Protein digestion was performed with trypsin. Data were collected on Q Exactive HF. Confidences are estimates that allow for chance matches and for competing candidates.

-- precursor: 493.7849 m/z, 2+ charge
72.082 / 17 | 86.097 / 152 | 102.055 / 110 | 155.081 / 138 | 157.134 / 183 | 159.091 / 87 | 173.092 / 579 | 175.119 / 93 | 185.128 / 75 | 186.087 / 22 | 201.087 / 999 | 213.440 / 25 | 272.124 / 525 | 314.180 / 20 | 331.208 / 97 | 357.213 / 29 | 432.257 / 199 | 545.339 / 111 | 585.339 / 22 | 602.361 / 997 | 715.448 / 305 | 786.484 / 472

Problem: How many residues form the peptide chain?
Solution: 10 residues in total.

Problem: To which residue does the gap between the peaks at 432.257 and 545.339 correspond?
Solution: Observed 113.082, residue mass 113.084, matched to leucine or isoleucine (L/I).

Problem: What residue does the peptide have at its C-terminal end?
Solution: Residue: arginine (R).

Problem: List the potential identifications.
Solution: AEALGLTGVR, probability 0.99

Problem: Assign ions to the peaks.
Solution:
  72.082 imm V
  86.097 imm L/I
  102.055 imm E
  157.134 internal AL-CO
  173.092 a_2
  175.119 y_1
  185.128 internal AL
  201.087 b_2
  272.124 b_3
  314.180 y_3-NH3
  331.208 y_3
  432.257 y_4
  545.339 y_5
  585.339 y_6-NH3
  602.361 y_6
  715.448 y_7
  786.484 y_8

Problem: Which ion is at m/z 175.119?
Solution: m/z 175.119 = y_1; the last residue (R), charge 1+.